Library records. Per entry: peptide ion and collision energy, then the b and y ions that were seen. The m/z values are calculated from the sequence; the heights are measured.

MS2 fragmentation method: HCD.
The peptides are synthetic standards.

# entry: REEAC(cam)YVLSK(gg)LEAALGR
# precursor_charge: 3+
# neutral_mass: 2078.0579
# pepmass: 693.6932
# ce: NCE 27
|mz|rel. int.|label|
|---|---|---|
|729.425|100|y7|
|616.341|98|y6|
|908.393|91|b7|
|1021.477|72|b8|
|487.299|55|y5|
|809.325|55|b6|
|1058.595|48|y9|
|529.801|44|y9(2+)|
|646.261|30|b5|
|586.343|29|y10(2+)|
|1171.679|27|y10|
|416.262|26|y4|
|232.140|25|y2|
|1108.509|25|b9|
|454.700|24|b7(2+)|
|486.285|22|y8(2+)|
|971.563|22|y8|
|345.224|19|y3|
|405.166|14|b6(2+)|
|511.242|10|b8(2+)|
|675.827|10|b10(2+)|
|732.369|9|b11(2+)|
|796.891|7|b12(2+)|
|924.470|7|b15(2+)|
|554.758|6|b9(2+)|
|832.409|6|b13(2+)|
|867.928|6|b14(2+)|
|175.119|5|y1|
|323.634|5|b5(2+)|
|635.878|5|y11(2+)|
|415.194|3|b3|
|1270.748|2|y11|
|952.980|1|b16(2+)|

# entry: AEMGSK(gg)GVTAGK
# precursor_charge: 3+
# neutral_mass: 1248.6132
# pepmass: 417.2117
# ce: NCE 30
|mz|rel. int.|label|
|---|---|---|
|532.309|100|y6|
|201.087|92|b2|
|376.219|78|y4|
|204.134|57|y2|
|525.274|41|y10(2+)|
|275.171|38|y3|
|918.500|33|y9|
|431.243|30|y8(2+)|
|459.754|28|y9(2+)|
|147.113|20|y1|
|387.727|17|y7(2+)|
|861.479|15|y8|
|475.287|11|y5|
|774.447|8|y7|
|188.613|3|y4(2+)|

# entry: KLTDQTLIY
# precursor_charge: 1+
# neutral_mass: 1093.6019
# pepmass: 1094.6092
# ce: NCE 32
|mz|rel. int.|label|
|---|---|---|
|800.451|100|b7|
|913.535|91|b8|
|687.367|53|b6|
|343.234|28|b3|
|586.320|27|b5|
|242.186|16|b2|

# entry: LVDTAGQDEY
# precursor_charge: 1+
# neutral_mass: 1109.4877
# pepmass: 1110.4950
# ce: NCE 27
|mz|rel. int.|label|
|---|---|---|
|500.271|100|b5|
|685.352|75|b7|
|800.378|73|b8|
|429.234|71|b4|
|611.231|59|y5|
|682.268|56|y6|
|328.187|53|b3|
|929.421|43|b9|
|557.293|41|b6|
|554.209|38|y4|
|783.316|38|y7|
|426.151|35|y3|
|213.160|31|b2|
|898.342|20|y8|
|182.081|13|y1|
|311.124|12|y2|
|997.411|3|y9|

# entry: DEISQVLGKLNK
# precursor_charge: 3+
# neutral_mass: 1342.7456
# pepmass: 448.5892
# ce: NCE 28
|mz|rel. int.|label|
|---|---|---|
|493.803|100|y9(2+)|
|550.345|83|y10(2+)|
|245.077|59|b2|
|672.440|33|y6|
|559.356|30|y5|
|771.509|24|y7|
|450.287|12|y8(2+)|
|386.258|7|y7(2+)|
|147.113|6|y1|
|374.240|6|y3|
|261.156|5|y2|
|986.599|5|y9|
|280.182|4|y5(2+)|
|336.724|4|y6(2+)|
|358.161|4|b3|
|899.567|4|y8|
|502.335|2|y4|
|614.867|2|y11(2+)|

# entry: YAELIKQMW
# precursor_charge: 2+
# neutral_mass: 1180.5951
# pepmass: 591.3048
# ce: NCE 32
|mz|rel. int.|label|
|---|---|---|
|205.097|100|y1|
|235.108|62|b2|
|364.150|41|b3|
|592.291|37|y4|
|705.375|24|y5|
|846.472|24|b7|
|477.234|19|b4|
|947.502|18|y7|
|977.512|15|b8|
|818.459|9|y6|
|1018.539|8|y8|
|336.138|7|y2|

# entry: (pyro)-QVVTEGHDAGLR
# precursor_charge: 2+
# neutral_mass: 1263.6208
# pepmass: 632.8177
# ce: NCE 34
|mz|rel. int.|label|
|---|---|---|
|725.369|100|y7|
|416.262|86|y4|
|478.233|84|y9(2+)|
|531.289|57|y5|
|955.459|51|y9|
|363.188|48|y7(2+)|
|854.411|43|y8|
|411.224|42|b4|
|334.677|37|y6(2+)|
|310.176|35|b3|
|175.119|30|y1|
|668.347|28|y6|
|427.709|25|y8(2+)|
|527.767|24|y10(2+)|
|345.224|20|y3|
|849.374|8|b8|
|211.108|6|b2|
|288.203|4|y2|
|734.347|4|b7|
|1054.528|4|y10|
|920.411|3|b9|
|977.432|3|b10|
|460.709|1|b9(2+)|
|540.266|1|b5|
|577.302|1|y11(2+)|
|597.288|1|b6|
|1090.516|1|b11|

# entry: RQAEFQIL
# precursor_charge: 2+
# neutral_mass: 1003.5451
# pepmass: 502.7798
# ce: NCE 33
|mz|rel. int.|label|
|---|---|---|
|760.374|100|b6|
|485.247|52|b4|
|632.315|35|b5|
|132.102|12|y1|
|245.186|12|y2|
|873.458|11|b7|
|316.661|5|b5(2+)|
|356.204|5|b3|
|243.127|3|b4(2+)|
|380.690|2|b6(2+)|
|285.167|1|b2|

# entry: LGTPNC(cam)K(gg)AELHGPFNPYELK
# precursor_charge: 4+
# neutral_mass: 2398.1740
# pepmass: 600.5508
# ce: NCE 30
|mz|rel. int.|label|
|---|---|---|
|710.014|100|y17(3+)|
|649.356|44|y5|
|325.181|34|y5(2+)|
|1064.541|29|y9|
|757.886|25|y13(2+)|
|260.197|19|y2|
|171.113|15|b2|
|743.697|15|y18(3+)|
|147.113|11|y1|
|763.398|11|y6|
|272.160|10|b3|
|1007.520|9|y8|
|389.239|8|y3|
|552.303|8|y4|
|657.846|8|y11(2+)|
|875.920|7|b15(2+)|
|1015.991|7|y16(2+)|
|504.263|6|y8(2+)|
|722.367|6|y12(2+)|
|878.954|5|y14(2+)|
|910.467|5|y7|
|958.970|5|y15(2+)|
|639.649|4|y15(3+)|
|751.697|4|b19(3+)|
|762.704|4|y19(3+)|
|818.899|4|b14(2+)|

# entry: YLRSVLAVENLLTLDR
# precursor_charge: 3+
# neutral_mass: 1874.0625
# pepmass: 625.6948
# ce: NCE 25
|mz|rel. int.|label|
|---|---|---|
|617.362|100|y5|
|504.278|76|y4|
|803.477|46|b7|
|629.861|36|b11(2+)|
|573.319|34|b10(2+)|
|902.546|30|b8|
|844.489|29|y7|
|973.531|18|y8|
|1145.631|18|b10|
|403.230|17|y3|
|516.298|16|b9(2+)|
|730.446|16|y6|
|1031.588|14|b9|
|732.440|13|b6|
|451.777|12|b8(2+)|
|402.242|10|b7(2+)|
|290.146|8|y2|
|619.356|7|b5|
|175.119|5|y1|
|1258.715|4|b11|
|1072.600|3|y9|
|366.724|2|b6(2+)|
|422.748|2|y7(2+)|
|487.269|2|y8(2+)|
|536.803|2|y9(2+)|
|686.403|2|b12(2+)|
|736.927|2|b13(2+)|
|309.184|1|y5(2+)|
|433.256|1|b3|
|1143.637|1|y10|